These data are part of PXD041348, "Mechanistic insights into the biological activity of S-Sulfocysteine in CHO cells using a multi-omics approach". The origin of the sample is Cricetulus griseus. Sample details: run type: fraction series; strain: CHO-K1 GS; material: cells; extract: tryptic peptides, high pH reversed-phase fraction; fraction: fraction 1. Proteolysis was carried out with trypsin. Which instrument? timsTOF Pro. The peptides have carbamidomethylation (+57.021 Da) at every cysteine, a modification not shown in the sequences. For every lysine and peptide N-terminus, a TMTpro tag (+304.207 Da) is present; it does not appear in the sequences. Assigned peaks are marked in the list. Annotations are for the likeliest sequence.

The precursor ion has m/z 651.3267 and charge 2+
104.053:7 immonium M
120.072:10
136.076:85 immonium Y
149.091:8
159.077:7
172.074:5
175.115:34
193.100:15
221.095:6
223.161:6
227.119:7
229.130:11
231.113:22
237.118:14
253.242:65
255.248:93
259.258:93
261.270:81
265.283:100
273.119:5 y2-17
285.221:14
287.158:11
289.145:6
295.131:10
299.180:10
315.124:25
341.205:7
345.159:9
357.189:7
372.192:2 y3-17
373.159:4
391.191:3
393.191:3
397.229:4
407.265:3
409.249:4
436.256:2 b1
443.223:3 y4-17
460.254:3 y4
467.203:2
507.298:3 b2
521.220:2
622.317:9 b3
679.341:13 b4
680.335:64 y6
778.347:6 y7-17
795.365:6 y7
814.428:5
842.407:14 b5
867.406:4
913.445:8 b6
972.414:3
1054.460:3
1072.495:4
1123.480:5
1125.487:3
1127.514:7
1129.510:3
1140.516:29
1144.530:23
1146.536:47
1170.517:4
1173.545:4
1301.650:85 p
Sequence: MADGYAVDR
Assignment confidence: 0.90
Theoretical neutral mass: 1300.6406 Da; Intensity explained: 27%; Bonds covered: 6 of 8; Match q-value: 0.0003; Precursor neutral mass: 1300.639 Da; Order taken from the database: V7-R9